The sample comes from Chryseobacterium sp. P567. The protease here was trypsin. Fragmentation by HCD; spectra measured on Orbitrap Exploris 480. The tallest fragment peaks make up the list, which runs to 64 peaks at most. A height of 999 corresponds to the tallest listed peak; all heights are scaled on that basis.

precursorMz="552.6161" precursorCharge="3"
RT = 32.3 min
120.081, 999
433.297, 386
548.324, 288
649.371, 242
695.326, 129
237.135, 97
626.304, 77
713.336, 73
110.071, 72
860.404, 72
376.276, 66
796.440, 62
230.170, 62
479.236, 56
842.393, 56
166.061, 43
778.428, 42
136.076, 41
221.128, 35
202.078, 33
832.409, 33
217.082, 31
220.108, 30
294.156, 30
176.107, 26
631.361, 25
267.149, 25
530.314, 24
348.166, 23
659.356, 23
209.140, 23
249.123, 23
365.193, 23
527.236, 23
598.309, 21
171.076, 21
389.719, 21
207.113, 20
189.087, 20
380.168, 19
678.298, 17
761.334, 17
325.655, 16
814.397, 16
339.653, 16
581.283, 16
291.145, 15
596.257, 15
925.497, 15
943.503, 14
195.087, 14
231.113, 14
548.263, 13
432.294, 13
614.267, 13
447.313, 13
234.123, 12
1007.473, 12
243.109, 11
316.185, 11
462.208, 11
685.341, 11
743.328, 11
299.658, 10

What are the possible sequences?
VHGANFSFFTDGK[TMT6plex] (confident, 99%)

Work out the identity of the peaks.
m/z 120.081: Imm-F
m/z 433.297: y2
m/z 548.324: y3
m/z 649.371: y4
m/z 695.326: b7-H2O
m/z 237.135: b2
m/z 626.304: b6
m/z 713.336: b7
m/z 110.071: Imm-H
m/z 860.404: b8
m/z 376.276: y1
m/z 796.440: y5
m/z 230.170: intact tag
m/z 479.236: b5
m/z 842.393: b8-H2O
m/z 778.428: y5-H2O
m/z 221.128: internal FT-CO
m/z 832.409: a8
m/z 217.082: internal TD
m/z 294.156: b3
m/z 631.361: y4-H2O
m/z 530.314: y3-H2O
m/z 348.166: b7-H2O++
m/z 209.140: a2
m/z 249.123: internal FT
m/z 365.193: b4
m/z 598.309: a6
m/z 389.719: y5-H2O++
m/z 189.087: internal TD-CO
m/z 380.168: internal HGAN
m/z 925.497: y6-H2O
m/z 943.503: y6
m/z 195.087: internal HG
m/z 231.113: internal FT-H2O
m/z 1007.473: b9
m/z 243.109: internal GAN
m/z 316.185: y4-H2O++
m/z 462.208: b5-NH3
m/z 685.341: a7

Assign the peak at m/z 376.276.
Peak at m/z 376.276, assigned y1: the last residue (K), charge 1+.

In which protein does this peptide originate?
RNA ligase (ATP) (EU348_14590, A0A411DPP0, Chryseobacterium indologenes), residues 37 to 49; number of other genes with the same peptide: 3.

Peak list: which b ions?
b2, b3, b4, b5, b6, b7, b8 and b9.